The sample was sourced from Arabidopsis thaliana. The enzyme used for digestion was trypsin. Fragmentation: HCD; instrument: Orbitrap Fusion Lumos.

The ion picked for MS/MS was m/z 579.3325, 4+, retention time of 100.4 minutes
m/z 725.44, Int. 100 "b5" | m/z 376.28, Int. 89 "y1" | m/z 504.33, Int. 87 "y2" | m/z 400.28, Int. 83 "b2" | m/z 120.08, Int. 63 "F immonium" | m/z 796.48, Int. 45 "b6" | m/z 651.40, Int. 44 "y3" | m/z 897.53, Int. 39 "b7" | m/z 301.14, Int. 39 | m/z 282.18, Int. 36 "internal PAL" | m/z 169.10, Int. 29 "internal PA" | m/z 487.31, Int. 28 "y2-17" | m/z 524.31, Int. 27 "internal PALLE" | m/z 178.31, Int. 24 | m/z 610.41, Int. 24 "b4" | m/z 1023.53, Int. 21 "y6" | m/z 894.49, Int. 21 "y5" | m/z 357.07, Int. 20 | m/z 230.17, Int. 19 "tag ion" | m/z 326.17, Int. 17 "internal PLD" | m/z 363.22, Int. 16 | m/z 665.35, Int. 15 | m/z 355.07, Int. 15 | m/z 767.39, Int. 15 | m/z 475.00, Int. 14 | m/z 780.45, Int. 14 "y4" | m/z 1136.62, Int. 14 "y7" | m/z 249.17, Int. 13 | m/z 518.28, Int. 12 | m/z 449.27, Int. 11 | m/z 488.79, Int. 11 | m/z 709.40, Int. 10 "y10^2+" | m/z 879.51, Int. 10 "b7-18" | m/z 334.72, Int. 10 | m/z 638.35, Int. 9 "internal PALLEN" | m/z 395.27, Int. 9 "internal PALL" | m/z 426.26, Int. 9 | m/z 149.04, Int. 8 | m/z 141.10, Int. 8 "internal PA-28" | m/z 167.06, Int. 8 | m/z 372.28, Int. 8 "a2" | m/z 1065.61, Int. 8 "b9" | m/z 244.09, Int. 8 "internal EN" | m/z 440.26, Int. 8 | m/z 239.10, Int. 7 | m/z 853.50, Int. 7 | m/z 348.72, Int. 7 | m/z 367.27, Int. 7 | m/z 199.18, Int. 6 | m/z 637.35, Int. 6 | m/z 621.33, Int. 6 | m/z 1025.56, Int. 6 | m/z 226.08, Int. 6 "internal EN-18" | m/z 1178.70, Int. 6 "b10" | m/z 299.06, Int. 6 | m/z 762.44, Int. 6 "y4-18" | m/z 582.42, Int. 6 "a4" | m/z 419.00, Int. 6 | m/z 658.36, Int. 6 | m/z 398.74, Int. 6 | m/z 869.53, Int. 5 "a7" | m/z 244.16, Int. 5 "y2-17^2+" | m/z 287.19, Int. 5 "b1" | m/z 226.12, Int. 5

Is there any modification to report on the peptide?
Yes. Modification(s): a TMT 6/10/11-plex tag on the N-terminus and a TMT 6/10/11-plex tag on K17.

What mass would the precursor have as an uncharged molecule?
It comes to 2313.301 Da, via (m/z − 1.00728) × 4.

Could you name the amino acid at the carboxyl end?
K (lysine).

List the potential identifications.
(+229.16)-GLPLDATPALLENEFQK(+229.16)
Probability correct: 99%

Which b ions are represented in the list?
b1, b2, b4, b5, b6, b7, b9 and b10.